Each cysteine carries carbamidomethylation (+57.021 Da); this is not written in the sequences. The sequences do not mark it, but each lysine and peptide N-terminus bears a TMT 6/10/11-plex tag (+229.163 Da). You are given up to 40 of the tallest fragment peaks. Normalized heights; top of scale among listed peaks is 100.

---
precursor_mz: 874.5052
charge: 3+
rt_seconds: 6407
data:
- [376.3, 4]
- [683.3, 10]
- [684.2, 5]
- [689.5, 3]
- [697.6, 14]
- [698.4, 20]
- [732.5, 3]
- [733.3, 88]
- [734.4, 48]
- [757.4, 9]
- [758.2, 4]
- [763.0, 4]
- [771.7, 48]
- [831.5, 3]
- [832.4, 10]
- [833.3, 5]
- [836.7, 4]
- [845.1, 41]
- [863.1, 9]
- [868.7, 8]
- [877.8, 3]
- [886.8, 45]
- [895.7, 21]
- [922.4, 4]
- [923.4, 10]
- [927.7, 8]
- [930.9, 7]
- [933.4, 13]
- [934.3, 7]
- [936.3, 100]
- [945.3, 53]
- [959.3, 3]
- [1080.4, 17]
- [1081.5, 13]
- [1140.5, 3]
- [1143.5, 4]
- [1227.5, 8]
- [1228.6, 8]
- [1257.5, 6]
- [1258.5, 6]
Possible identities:
1. LLFNAGNIANHFFTVPFLK | 99%
Molecular formula: C122[13C]8H195N27[15N]2O28
Error: +0.1 ppm
Cleavages seen: 8 of 18
Protein match: UDP-N-acetylhexosamine pyrophosphorylase (Uap1, Q91YN5)
Taxon: Mus musculus
Neutral mass: 2620.494 Da
What each peak is: [(683.3, "y9++"), (698.4, "b11++"), (733.3, "y4"), (734.4, "y4 13C"), (771.7, "b12++"), (832.4, "y5"), (833.3, "y5 13C"), (845.1, "b13++"), (886.8, "b14-H2O++ or b14-NH3++"), (895.7, "b14++"), (933.4, "y6"), (934.3, "y6 13C"), (936.3, "b15-NH3++ or b15-H2O++"), (945.3, "b15++"), (959.3, "b7"), (1080.4, "y7"), (1081.5, "y7 13C"), (1143.5, "b9"), (1227.5, "y8"), (1257.5, "b10"), (1258.5, "b10 13C")]

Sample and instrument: The sample comes from Mus musculus. For digestion, trypsin was used. Fragmentation mode: CID. Fragments were measured at unit resolution, so match them within 0.5 m/z.